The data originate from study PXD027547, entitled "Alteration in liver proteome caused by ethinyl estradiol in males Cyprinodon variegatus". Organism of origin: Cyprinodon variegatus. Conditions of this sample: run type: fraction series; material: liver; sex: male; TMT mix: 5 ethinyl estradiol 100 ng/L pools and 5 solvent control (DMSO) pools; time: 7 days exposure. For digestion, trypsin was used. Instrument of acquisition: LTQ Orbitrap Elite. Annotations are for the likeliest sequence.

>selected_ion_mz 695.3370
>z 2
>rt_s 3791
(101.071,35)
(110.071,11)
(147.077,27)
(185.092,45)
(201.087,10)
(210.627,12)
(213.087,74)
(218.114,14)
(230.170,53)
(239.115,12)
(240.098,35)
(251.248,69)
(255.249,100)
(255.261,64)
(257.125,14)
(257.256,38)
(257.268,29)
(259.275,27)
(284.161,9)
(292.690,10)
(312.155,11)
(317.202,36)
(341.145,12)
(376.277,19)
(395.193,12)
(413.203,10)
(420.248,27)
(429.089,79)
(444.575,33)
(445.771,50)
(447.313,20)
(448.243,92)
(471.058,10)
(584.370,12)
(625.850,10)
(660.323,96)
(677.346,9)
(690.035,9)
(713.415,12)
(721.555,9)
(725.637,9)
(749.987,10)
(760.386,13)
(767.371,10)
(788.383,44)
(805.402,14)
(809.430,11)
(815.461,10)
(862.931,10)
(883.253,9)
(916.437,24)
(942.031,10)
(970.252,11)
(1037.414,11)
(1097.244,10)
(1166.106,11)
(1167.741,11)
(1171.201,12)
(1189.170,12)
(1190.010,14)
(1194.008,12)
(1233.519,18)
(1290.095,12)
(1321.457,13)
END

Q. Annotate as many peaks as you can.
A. y(1) +Q = 147.077, y(2) +A = 218.114, b(1) +(tmt)-S = 317.202, b(2) +M = 448.243, b(4) +PD = 660.323, b(5) +Q = 788.383, b(6) +Q = 916.437, y(2)-NH3 = 201.087, a(2) = 420.248, a(5) = 760.386, int(PDQ) = 341.145, Q immonium = 101.071, cleaved tag = 230.170

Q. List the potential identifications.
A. (tmt)-SMPDQQQQAQ
Probability correct: 0.99

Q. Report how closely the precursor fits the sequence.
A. We calculate m/z 695.3351, so the error is +2.7 ppm.